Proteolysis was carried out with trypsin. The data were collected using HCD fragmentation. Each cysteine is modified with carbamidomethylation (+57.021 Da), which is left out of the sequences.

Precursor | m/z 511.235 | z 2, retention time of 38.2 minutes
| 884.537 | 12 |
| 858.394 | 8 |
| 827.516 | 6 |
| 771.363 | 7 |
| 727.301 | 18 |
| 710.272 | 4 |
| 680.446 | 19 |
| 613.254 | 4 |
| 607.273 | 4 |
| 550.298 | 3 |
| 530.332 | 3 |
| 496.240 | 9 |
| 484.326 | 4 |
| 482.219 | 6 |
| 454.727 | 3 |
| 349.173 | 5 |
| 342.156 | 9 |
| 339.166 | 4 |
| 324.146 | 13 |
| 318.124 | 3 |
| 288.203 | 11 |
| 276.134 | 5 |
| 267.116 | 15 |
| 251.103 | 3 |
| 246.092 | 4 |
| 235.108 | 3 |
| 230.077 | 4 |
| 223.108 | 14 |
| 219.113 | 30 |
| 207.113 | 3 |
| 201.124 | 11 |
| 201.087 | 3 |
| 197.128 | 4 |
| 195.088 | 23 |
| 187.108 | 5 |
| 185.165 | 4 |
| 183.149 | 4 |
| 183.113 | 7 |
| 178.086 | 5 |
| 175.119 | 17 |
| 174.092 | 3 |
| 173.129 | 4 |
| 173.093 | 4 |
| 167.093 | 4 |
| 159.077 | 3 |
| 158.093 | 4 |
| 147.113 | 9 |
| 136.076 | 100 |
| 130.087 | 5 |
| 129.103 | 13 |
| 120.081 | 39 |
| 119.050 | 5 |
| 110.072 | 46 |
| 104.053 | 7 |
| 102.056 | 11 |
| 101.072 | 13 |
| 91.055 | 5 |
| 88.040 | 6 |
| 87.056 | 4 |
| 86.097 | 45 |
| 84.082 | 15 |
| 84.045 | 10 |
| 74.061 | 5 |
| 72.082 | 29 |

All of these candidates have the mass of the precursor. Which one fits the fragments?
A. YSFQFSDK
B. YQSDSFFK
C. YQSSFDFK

A, i.e. YSFQFSDK. Matched b and y ions per candidate: 6 for A, 2 for B and 3 for C.

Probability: 99%
Fragment matches: 136.076 = immonium Y, 120.081 = immonium F, 84.082 = immonium K-NH3, 223.108 = a2, 129.103 = y1-H2O, 101.072 = immonium Q, 84.045 = immonium Q-NH3, 147.113 = y1, 496.240 = y4, 858.394 = y7, 771.363 = y6, 88.040 = immonium D, 130.087 = y1-NH3, 349.173 = y3, 607.273 = y5-NH3, 251.103 = b2
Another precursor seems to contribute: HGFPVPVLR/2 at m/z 511.30, with 175.119 = y1, 195.088 = b2, 288.203 = y2, 342.156 = b3, 484.326 = y4, 680.446 = y6, 827.516 = y7, 884.537 = y8